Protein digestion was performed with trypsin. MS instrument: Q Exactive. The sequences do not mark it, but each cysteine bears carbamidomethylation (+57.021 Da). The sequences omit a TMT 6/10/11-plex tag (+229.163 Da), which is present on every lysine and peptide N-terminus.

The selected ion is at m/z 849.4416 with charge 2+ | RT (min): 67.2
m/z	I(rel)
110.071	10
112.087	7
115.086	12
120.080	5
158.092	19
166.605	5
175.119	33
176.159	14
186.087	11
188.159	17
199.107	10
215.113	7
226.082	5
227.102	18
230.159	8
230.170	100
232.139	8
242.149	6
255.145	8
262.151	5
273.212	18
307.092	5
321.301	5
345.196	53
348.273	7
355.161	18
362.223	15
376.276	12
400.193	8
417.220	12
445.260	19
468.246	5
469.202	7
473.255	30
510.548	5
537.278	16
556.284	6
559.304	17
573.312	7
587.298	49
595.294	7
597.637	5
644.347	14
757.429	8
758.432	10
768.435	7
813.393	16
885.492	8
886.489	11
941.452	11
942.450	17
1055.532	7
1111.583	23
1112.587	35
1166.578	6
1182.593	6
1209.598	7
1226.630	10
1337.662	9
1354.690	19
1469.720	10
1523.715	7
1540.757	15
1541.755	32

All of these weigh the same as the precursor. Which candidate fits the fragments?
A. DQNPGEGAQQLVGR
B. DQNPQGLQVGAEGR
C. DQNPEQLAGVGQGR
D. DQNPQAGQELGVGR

C, peptide DQNPEQLAGVGQGR.

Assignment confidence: firm, 99%
Fragment assignments: y(1) = 175.119, y(2) = 232.139, y(4) = 417.220, y(6) = 573.312, y(7) = 644.347, y(8) = 757.429, y(9) = 885.492, y(11) = 1111.583, b(1) = 345.196, b(2) = 473.255, b(3) = 587.298, b(5) = 813.393, b(6) = 941.452, b(9) = 1182.593, y(1)-NH3 = 158.092, y(2)-NH3 = 215.113, y(4)-NH3 = 400.193, y(6)-NH3 = 556.284, a(2) = 445.260, a(3) = 559.304, internal-LAG = 242.149, internal-PEQ = 355.161, internal-PEQL = 468.246, internal-QNPE = 469.202, Imm-R-NH3 = 112.087, cleaved tag = 230.170